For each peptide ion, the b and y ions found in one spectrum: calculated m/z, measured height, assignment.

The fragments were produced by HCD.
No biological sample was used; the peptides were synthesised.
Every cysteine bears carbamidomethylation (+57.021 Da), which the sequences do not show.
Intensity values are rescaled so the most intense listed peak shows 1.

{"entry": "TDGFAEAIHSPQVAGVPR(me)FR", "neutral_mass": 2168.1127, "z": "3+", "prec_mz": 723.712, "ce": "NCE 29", "peak_list": [[217.082, 0.090, "b2"], [274.103, 0.150, "b3"], [421.172, 0.060, "b4"], [492.209, 0.060, "b5"], [570.835, 0.250, "y10^2+"], [589.357, 0.030, "y4"], [614.352, 0.420, "y11^2+"], [621.251, 0.040, "b6"], [682.881, 1.000, "y12^2+"], [692.289, 0.070, "b7"], [739.423, 0.510, "y13^2+"], [741.355, 0.010, "b15^2+"], [774.942, 0.520, "y14^2+"], [805.373, 0.050, "b8"], [816.484, 0.010, "y7"], [839.463, 0.480, "y15^2+"], [874.981, 0.510, "y16^2+"], [942.432, 0.050, "b9"], [948.516, 0.040, "y17^2+"], [977.026, 0.150, "y18^2+"]]}

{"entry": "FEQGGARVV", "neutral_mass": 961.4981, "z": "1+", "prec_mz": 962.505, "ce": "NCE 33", "peak_list": [[277.118, 0.210, "b2"], [373.256, 0.100, "y3"], [405.177, 0.190, "b3"], [462.198, 0.090, "b4"], [519.220, 0.100, "b5"], [558.336, 0.100, "y6"], [590.257, 0.110, "b6"], [686.394, 1.000, "y7"], [746.358, 0.670, "b7"], [845.426, 0.140, "b8"]]}

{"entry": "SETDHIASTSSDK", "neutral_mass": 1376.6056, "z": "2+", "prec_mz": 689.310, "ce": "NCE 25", "peak_list": [[570.215, 0.333, "b5"], [581.273, 1.000, "y11^2+"], [683.299, 0.667, "b6"], [695.321, 1.000, "y7"], [808.405, 0.333, "y8"]]}

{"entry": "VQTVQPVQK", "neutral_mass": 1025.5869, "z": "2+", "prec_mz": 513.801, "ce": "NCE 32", "peak_list": [[147.113, 0.120, "y1"], [228.134, 0.630, "b2"], [275.171, 0.170, "y2"], [374.240, 0.040, "y3"], [428.250, 0.040, "b4"], [464.267, 0.020, "y8^2+"], [471.293, 1.000, "y4"], [556.309, 0.020, "b5"], [599.351, 0.100, "y5"], [653.362, 0.040, "b6"], [698.420, 0.190, "y6"], [799.467, 0.890, "y7"], [927.526, 0.030, "y8"]]}

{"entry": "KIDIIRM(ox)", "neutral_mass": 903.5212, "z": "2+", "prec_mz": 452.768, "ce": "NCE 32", "peak_list": [[166.053, 0.203, "y1"], [242.186, 0.072, "b2"], [322.154, 0.029, "y2"], [357.213, 0.072, "b3"], [370.245, 0.029, "b6^2+"], [435.238, 0.145, "y3"], [470.297, 0.072, "b4"], [548.323, 0.217, "y4"], [663.349, 1.000, "y5"], [776.433, 0.478, "y6"]]}

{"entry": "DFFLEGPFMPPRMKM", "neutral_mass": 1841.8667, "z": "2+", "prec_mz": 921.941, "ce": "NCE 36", "peak_list": [[263.103, 0.980, "b2"], [278.153, 0.040, "y2"], [409.194, 0.010, "y3"], [410.171, 0.870, "b3"], [523.255, 0.110, "b4"], [565.295, 0.050, "y4"], [567.785, 0.040, "y9^2+"], [652.298, 0.040, "b5"], [660.817, 0.010, "y11^2+"], [662.348, 0.100, "y5"], [709.319, 0.040, "b6"], [717.359, 0.030, "y12^2+"], [759.400, 1.000, "y6"], [790.893, 0.020, "y13^2+"], [890.441, 0.130, "y7"], [953.440, 0.020, "b8"], [1037.509, 0.040, "y8"], [1134.562, 0.270, "y9"], [1191.583, 0.430, "y10"], [1320.626, 0.140, "y11"], [1433.710, 0.020, "y12"]]}

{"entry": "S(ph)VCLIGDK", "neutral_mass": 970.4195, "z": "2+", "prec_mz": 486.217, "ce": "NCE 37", "peak_list": [[147.113, 0.700, "y1"], [262.140, 0.230, "y2"], [267.074, 0.020, "b2"], [319.161, 1.000, "y3"], [353.184, 0.050, "y6^2+"], [427.105, 0.050, "b3"], [432.245, 0.790, "y4"], [545.329, 0.470, "y5"], [705.360, 0.770, "y6"], [804.428, 0.070, "y7"]]}